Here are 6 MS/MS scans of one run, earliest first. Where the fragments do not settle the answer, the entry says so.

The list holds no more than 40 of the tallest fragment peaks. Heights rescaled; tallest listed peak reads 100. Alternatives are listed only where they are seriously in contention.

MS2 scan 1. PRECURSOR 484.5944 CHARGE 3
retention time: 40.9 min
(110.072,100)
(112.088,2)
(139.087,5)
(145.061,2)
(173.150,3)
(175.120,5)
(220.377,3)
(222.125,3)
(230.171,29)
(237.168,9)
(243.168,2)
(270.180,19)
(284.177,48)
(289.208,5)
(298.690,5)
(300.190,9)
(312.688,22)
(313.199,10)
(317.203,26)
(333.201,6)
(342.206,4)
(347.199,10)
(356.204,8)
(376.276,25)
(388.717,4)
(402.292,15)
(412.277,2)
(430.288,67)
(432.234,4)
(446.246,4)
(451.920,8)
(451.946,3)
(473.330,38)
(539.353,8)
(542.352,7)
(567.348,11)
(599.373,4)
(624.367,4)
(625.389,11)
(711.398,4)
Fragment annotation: {"376.276": "y1", "473.330": "y2", "237.168": "y2^2", "317.203": "b1", "430.288": "b2", "567.348": "b3", "284.177": "b3^2", "624.367": "b4", "312.688": "b4^2", "711.398": "b5", "356.204": "b5^2", "542.352": "y3-H3PO4", "412.277": "b2-H2O", "347.199": "b5-H2O^2", "289.208": "a1", "402.292": "a2", "539.353": "a3", "145.061": "GS internal", "110.072": "imm H", "230.171": "whole tag"}
Suggested sequence: [TMT6plex]-SLHGSTS[Phospho]PK[TMT6plex] (90%); else [TMT6plex]-SLHGST[Phospho]SPK[TMT6plex] (5%)
The site of the modification is ambiguous.
Molecular formula: C54[13C]8H105N14[15N]2O21P; Bond coverage: 7 of 8; Protein: Potassium voltage-gated channel subfamily B member 1 (Kcnb1, Q03717); Residues: 776-784; Measured neutral mass: 1450.761 Da; Order taken from the database: T6-S7

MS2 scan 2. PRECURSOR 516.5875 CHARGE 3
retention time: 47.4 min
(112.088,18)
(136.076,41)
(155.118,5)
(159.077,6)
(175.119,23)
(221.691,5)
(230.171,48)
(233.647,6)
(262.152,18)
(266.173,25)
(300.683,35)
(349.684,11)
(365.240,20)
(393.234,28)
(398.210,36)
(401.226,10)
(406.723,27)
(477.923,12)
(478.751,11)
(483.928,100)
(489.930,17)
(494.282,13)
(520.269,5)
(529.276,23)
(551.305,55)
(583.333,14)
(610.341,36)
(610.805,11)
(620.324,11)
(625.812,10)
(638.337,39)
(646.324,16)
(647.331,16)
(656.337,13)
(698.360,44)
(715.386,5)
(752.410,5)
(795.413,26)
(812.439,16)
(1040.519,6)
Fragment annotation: {"175.119": "y1", "262.152": "y2", "266.173": "y4^2", "393.234": "b1", "494.282": "b2", "551.305": "b3", "638.337": "b4", "401.226": "y3-NH3", "300.683": "y5-H3PO4^2", "715.386": "y6-H3PO4", "812.439": "y7-H3PO4", "406.723": "y7-H3PO4^2", "478.751": "y9-H3PO4^2", "529.276": "y10-H3PO4^2", "620.324": "b4-H2O", "365.240": "a1", "610.341": "a4", "483.928": "parent-H3PO4^3", "159.077": "TG internal", "112.088": "imm R-NH3", "136.076": "imm Y", "230.171": "whole tag"}
Suggested sequence: [TMT6plex]-YTGSPDS[Phospho]LRSR (99%)
Molecular formula: C59[13C]4H104N18[15N]O24P; Bond coverage: 7 of 10; Measured neutral mass: 1546.741 Da; Order taken from the database: P5-S7, L8-R9

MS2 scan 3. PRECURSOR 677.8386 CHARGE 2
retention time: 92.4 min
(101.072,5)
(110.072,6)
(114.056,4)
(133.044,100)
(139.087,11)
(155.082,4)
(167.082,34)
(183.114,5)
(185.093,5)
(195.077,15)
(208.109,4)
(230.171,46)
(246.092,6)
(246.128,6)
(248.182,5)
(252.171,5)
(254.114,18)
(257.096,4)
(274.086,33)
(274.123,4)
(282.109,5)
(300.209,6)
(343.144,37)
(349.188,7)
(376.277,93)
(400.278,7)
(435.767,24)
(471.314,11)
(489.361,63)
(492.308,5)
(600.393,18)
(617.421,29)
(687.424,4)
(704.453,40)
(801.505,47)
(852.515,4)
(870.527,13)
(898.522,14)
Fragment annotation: {"376.277": "y1", "489.361": "y2", "617.421": "y3", "704.453": "y4", "801.505": "y5", "114.056": "b1", "274.086": "b2", "600.393": "y3-NH3", "687.424": "y4-NH3", "870.527": "y6-H3PO4", "435.767": "y6-H3PO4^2", "492.308": "y7-H3PO4^2", "246.092": "a2", "167.082": "PS-H2O internal", "185.093": "PS internal", "246.128": "C[Carbamidomethyl]L-CO internal", "274.123": "C[Carbamidomethyl]L internal", "101.072": "imm Q", "133.044": "imm C(cam)", "230.171": "whole tag"}
Suggested sequence: [Acetyl]-AC[Carbamidomethyl]LS[Phospho]PSQLK[TMT6plex] (99%)
Molecular formula: C52[13C]4H97N13[15N]O20PS; Bond coverage: 7 of 8; Protein: Phytanoyl-CoA dioxygenase domain-containing protein 1 (Phyhd1, Q9DB26); Residues: 2-10; Measured neutral mass: 1353.663 Da; Order taken from the database: L3-S4

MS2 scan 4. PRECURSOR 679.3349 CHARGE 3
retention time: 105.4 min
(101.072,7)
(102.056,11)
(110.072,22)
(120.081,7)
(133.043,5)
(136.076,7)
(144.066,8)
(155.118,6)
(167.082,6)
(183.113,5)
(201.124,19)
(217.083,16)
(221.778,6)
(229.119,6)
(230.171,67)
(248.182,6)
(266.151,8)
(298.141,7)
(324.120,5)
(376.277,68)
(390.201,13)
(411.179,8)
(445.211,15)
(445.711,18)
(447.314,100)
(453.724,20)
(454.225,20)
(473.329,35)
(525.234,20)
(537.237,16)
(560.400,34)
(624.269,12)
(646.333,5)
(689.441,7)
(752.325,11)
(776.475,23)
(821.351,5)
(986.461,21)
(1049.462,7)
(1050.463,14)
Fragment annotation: {"376.277": "y1", "447.314": "y2", "560.400": "y3", "689.441": "y4", "776.475": "y5", "390.201": "b1", "537.237": "b2", "624.269": "b3", "752.325": "b4", "821.351": "b5-H3PO4", "1049.462": "b7-H3PO4", "183.113": "LS-H2O internal", "201.124": "LS internal", "217.083": "SE internal", "229.119": "LD internal", "101.072": "imm Q", "102.056": "imm E", "133.043": "imm C(cam)", "230.171": "whole tag"}
Suggested sequence: [TMT6plex]-C[Carbamidomethyl]M[Oxidation]SQS[Phospho]LDLSELAK[TMT6plex] (99%)
Molecular formula: C76[13C]8H145N18[15N]2O31PS2; Bond coverage: 9 of 12; Protein: ARF GTPase-activating protein GIT1 (Git1, Q68FF6); Residues: 259-271; Measured neutral mass: 2034.983 Da; Order taken from the database: S5-L8

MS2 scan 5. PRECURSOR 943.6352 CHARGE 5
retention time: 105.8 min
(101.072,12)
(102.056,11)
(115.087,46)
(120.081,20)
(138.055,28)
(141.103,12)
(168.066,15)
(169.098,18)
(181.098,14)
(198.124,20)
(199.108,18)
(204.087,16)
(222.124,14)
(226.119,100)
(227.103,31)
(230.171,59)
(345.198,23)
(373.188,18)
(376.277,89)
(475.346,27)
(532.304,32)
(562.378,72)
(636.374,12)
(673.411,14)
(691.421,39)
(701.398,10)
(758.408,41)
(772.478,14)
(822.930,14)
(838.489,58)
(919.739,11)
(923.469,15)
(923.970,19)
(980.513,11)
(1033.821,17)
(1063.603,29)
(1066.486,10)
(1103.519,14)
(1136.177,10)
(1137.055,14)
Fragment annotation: {"376.277": "y1", "475.346": "y2", "562.378": "y3", "691.421": "y4", "838.489": "y5", "1063.603": "y7", "532.304": "y7^2", "345.198": "b1", "636.374": "b8^2", "758.408": "b10^2", "822.930": "b11^2", "923.469": "b14^2", "673.411": "y4-H2O", "198.124": "PQ-CO internal", "199.108": "PE-CO internal", "226.119": "PQ internal", "227.103": "PE internal", "373.188": "PQF internal", "101.072": "imm Q", "102.056": "imm E", "120.081": "imm F", "230.171": "whole tag", "923.970": "b14^2 isotope"}
Suggested sequence: [TMT6plex]-DLK[TMT6plex]GPSSQEDESGGLEDS[Phospho]PDRGAC[Carbamidomethyl]ST[Phospho]PEMPQFESVK[TMT6plex] (50%); else [TMT6plex]-DLK[TMT6plex]GPSSQEDESGGLEDS[Phospho]PDRGAC[Carbamidomethyl]S[Phospho]TPEMPQFESVK[TMT6plex] (20%); else [TMT6plex]-DLK[TMT6plex]GPSSQEDESGGLEDSPDRGAC[Carbamidomethyl]S[Phospho]T[Phospho]PEMPQFESVK[TMT6plex] (15%)
The site of the modification is ambiguous.
Protein: Band 4.1-like protein 1 (Epb41l1, Q9Z2H5); Residues: 660-695; Measured neutral mass: 4713.140 Da

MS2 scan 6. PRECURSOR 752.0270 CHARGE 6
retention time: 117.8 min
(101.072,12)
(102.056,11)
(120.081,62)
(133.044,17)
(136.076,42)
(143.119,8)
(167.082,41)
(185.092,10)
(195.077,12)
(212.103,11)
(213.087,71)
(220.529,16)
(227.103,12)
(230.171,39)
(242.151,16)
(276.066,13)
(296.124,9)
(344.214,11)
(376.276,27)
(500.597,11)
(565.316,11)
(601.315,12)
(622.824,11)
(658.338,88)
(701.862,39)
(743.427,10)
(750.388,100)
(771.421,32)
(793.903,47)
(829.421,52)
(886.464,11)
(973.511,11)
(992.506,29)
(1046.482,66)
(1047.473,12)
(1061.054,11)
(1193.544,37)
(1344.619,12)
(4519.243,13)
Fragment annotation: {"376.276": "y1", "973.511": "y7", "565.316": "y8^2", "622.824": "y9^2", "701.862": "y11^2", "750.388": "y12^2", "500.597": "y12^3", "793.903": "y13^2", "829.421": "y14^2", "344.214": "b1", "601.315": "b3", "658.338": "b4", "771.421": "b5", "1046.482": "b7", "1193.544": "b8", "743.427": "a5", "167.082": "SP-H2O internal", "185.092": "SP internal", "213.087": "PD internal", "227.103": "PE internal", "242.151": "LQ internal", "276.066": "C[Carbamidomethyl]D internal", "101.072": "imm Q", "102.056": "imm E", "120.081": "imm F", "133.044": "imm C(cam)", "230.171": "whole tag"}
Suggested sequence: [TMT6plex]-NQEGLC[Carbamidomethyl]DFPS[Phospho]PENSQGILQTPDIASPSADRPEGEGQK[TMT6plex] (45%); else [TMT6plex]-NQEGLC[Carbamidomethyl]DFPSPENSQGILQT[Phospho]PDIASPSADRPEGEGQK[TMT6plex] (30%); else [TMT6plex]-NQEGLC[Carbamidomethyl]DFPSPENS[Phospho]QGILQTPDIASPSADRPEGEGQK[TMT6plex] (10%)
The site of the modification is ambiguous.
Protein: G protein-regulated inducer of neurite outgrowth 3 (Gprin3, Q8BWS5); Residues: 181-217; Measured neutral mass: 4506.118 Da

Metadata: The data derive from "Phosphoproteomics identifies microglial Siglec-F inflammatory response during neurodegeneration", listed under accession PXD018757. The analysed material came from Mus musculus. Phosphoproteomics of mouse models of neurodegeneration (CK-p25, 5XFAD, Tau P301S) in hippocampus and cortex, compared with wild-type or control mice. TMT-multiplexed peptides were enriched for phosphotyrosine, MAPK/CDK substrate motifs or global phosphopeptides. Sample details: method: TMT labelled, phosphopeptide enrichment, LC-MS/MS. Proteolytic enzyme: trypsin. The experiment used HCD for fragmentation.